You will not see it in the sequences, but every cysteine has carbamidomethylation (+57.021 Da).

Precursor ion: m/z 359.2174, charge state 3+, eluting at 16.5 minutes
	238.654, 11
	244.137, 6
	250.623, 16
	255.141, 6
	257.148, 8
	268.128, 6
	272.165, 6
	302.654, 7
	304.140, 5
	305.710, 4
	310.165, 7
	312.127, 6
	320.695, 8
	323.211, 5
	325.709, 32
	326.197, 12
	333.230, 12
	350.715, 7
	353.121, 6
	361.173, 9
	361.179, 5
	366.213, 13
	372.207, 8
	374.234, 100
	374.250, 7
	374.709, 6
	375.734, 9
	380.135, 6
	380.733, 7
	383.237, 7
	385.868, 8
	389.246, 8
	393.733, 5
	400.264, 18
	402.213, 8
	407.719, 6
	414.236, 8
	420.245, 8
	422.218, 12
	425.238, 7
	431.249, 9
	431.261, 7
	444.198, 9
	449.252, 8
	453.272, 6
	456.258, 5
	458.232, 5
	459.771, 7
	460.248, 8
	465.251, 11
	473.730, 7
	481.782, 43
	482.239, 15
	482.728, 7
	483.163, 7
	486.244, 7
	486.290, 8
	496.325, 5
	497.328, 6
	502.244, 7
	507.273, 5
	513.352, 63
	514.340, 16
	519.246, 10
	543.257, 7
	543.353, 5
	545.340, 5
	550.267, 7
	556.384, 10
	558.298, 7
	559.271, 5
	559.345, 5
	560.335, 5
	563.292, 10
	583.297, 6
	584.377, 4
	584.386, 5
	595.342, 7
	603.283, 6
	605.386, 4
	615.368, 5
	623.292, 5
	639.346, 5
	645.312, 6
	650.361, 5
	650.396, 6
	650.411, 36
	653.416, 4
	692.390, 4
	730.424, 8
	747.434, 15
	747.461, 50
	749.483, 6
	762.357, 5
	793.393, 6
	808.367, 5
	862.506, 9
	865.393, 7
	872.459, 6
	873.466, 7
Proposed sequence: ITNPHLKPR
Conf.: firm
Elemental formula: C48H82N16O12; Intensity explained: 39%; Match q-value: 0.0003; Measured neutral mass: 1074.630 Da; Order not fixed by the main ion series: K7-R9
Annotated peaks: 255.141 = y2-NH3, 325.709 = y5²⁺, 374.234 = y6²⁺, 383.237 = y3-NH3, 393.733 = b7-H2O²⁺, 400.264 = y3, 431.261 = y7²⁺, 481.782 = y8²⁺, 496.325 = y4-NH3, 513.352 = y4, 563.292 = b5, 650.411 = y5, 730.424 = y6-NH3, 747.461 = y6

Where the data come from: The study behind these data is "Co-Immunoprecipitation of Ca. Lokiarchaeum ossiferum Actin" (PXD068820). Taxon: Candidatus Lokiarchaeum ossiferum. Experimental condition: material: formaldehyde-crosslinked cell lysate; treatment: anti-Lokiactin antibody pull-down; extract: immunoprecipitation, on-bead digest. enzyme=trypsin. Instrument of acquisition: timsTOF HT.